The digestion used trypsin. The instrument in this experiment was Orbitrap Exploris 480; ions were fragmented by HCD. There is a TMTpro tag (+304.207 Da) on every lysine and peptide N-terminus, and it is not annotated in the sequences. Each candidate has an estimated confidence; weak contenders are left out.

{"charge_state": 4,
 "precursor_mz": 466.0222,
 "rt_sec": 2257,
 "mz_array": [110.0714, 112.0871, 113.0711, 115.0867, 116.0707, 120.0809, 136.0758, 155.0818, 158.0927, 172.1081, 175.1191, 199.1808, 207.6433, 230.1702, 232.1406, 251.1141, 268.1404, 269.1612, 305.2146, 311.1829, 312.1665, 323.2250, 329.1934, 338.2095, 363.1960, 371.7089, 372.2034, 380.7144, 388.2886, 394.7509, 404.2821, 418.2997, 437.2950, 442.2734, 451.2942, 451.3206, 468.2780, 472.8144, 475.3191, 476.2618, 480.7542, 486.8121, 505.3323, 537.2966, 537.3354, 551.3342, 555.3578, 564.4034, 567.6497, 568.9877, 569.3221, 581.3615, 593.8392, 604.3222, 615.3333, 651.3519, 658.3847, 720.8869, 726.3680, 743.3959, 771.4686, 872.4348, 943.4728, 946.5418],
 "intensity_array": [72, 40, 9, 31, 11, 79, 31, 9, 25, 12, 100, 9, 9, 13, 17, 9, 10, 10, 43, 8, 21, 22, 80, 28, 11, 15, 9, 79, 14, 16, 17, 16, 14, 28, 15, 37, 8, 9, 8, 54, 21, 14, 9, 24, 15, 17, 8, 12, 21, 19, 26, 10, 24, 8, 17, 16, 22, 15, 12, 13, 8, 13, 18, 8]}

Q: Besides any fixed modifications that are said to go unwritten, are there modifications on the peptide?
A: No.

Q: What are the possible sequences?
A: VRDLLAEQRFPGR
Assignment confidence: almost certain

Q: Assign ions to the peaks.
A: imm. R-NH3 112.0871; imm. F 120.0809; PG internal 155.0818; y(1)-NH3 158.0927; y(1) 175.1191; y(2) 232.1406; cleaved tag 305.2146; y(3)-H2O 311.1829; y(3)-NH3 312.1665; y(3) 329.1934; b(3) 2+ 338.2095; y(6)-NH3 2+ 372.2034; y(6) 2+ 380.7144; b(4) 2+ 394.7509; b(1) 404.2821; b(5) 2+ 451.2942; y(4) 476.2618; y(8) 2+ 480.7542; b(6) 2+ 486.8121; y(9) 2+ 537.2966; b(7) 2+ 551.3342; y(10) 2+ 593.8392; y(5)-NH3 615.3333; y(11) 2+ 651.3519; b(3)-NH3 658.3847; y(12)-NH3 2+ 720.8869; y(6)-NH3 743.3959; b(4)-NH3 771.4686; y(7)-NH3 872.4348; y(8)-NH3 943.4728

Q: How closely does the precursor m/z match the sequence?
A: Computed m/z 466.0236, giving -3.1 ppm error.

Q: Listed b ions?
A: b1, b3, b4, b5, b6 and b7.

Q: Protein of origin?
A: Protein THEM6 (THEM6, Q8WUY1), residues 41 to 53.

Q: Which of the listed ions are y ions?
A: y1, y2, y3, y4, y6, y8, y9, y10 and y11.